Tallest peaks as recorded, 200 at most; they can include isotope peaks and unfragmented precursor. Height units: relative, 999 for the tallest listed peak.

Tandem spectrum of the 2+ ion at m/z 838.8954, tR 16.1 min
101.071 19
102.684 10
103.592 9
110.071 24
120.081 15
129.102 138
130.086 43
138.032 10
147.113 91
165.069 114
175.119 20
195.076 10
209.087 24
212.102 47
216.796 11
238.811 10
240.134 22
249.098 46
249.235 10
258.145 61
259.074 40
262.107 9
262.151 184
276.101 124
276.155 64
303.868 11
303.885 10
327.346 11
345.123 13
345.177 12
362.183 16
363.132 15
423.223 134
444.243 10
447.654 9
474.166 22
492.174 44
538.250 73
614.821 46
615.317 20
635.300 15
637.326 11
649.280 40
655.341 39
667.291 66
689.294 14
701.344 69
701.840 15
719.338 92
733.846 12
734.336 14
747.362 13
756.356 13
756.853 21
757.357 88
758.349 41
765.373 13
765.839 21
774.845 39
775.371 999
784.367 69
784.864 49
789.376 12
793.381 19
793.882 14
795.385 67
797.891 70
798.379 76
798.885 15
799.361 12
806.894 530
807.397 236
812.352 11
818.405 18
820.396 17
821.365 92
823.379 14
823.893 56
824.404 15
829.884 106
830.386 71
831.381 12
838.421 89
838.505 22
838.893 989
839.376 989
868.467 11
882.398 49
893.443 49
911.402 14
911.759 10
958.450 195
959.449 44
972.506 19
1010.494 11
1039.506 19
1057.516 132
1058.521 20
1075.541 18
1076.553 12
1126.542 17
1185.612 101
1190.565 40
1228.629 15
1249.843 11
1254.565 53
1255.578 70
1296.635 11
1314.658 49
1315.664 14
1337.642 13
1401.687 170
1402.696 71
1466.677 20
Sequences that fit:
1. M[+15.9949]QSEKVYKEDFEK (prob. 0.99)
PTMs: oxidation on M1
Calculated monoisotopic mass: 1675.7763 Da
Matched intensity: 54%
Taxon: Homo sapiens
Fragment matches: 101.071 [imm Q], 120.081 [imm F], 129.102 [y1-H2O], 130.086 [y1-NH3], 147.113 [y1], 212.102 [b2-CH4SO], 258.145 [y2-H2O], 259.074 [b2-NH3], 276.101 [b2], 276.155 [y2], 345.123 [b3-H2O], 345.177 [internal-SEK], 363.132 [b3], 423.223 [y3], 444.243 [internal-SEKV], 474.166 [b4-H2O], 492.174 [b4], 538.250 [y4], 649.280 [y5-H2O], 655.341 [b6-CH4SO], 667.291 [y5], 701.344 [y11++], 701.840 [y11++ 13C], 719.338 [b6], 765.373 [y12++], 765.839 [b12++], 795.385 [y6], 806.894 [prec-CH4SO++], 807.397 [prec-CH4SO++ 13C], 818.405 [b7-CH4SO], 829.884 [prec-H2O++], 830.386 [prec-H2O++ 13C], 838.893 [prec++], 882.398 [b7], 958.450 [y7], 959.449 [y7 13C], 1010.494 [b8], 1039.506 [y8-H2O], 1057.516 [y8], 1058.521 [y8 13C], 1075.541 [b9-CH4SO], 1076.553 [b9-CH4SO 13C], 1185.612 [y9], 1190.565 [b10-CH4SO], 1254.565 [b10], 1255.578 [b10 13C], 1296.635 [y10-H2O], 1314.658 [y10], 1315.664 [y10 13C], 1337.642 [b11-CH4SO], 1401.687 [y11], 1402.696 [y11 13C], 1466.677 [b12-CH4SO]

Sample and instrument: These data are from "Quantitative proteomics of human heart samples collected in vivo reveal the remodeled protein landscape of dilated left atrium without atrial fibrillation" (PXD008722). The sample originates from Homo sapiens. Sample details: material: right atrium biopsy; clinical group: mitral valve regurgitation; fraction: 1. Digestion was done with trypsin. Instrument: Q Exactive; fragmentation: HCD.